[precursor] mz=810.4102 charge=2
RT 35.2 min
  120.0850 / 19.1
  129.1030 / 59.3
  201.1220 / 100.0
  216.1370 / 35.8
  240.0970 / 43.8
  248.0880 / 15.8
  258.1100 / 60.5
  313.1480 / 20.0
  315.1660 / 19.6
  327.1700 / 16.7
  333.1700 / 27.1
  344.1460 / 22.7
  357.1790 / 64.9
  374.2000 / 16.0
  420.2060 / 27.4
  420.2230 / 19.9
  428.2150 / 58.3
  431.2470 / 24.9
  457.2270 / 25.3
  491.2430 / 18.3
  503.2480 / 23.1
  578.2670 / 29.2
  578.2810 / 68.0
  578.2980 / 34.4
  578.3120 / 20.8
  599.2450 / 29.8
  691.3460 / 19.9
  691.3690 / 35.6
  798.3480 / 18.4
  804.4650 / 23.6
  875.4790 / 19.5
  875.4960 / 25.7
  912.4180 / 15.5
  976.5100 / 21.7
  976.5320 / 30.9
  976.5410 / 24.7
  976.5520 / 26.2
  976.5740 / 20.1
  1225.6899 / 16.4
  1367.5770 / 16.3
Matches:
1. DLDNWTALISASKEG | 99%
Modified residues: none | Theoretical neutral mass: 1618.7839 Da | Intensity explained: 36% | Source protein: Kinase D-interacting substrate of 220 kDa (KIDINS220, Q9ULH0) | Position in protein: 68-82
Annotated peaks: a2 = 201.1220, y3-H2O = 315.1660, y3 = 333.1700, b3 = 344.1460, int SASK = 374.2000, y4 = 420.2060, y5 = 491.2430, y6 = 578.2810, y7 = 691.3690, b7-H2O = 798.3480, y8 = 804.4650, y9 = 875.4790, b8-NH3 = 912.4180, y10 = 976.5320

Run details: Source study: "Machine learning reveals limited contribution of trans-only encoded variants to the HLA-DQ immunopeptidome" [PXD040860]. Biological source: Homo sapiens. Recorded for this sample: run type: fraction series; strain: IHW09060; material: HLA-homozygous B lymphoblastoid cells; medium: RPMI with 15% fetal bovine serum and sodium pyruvate; extract: HLA-DQ-bound peptides (SPVL3 antibody affinity eluate); fraction: RP-HPLC fraction 24. The experiment did not involve protease digestion of the sample. Which instrument? TripleTOF 5600.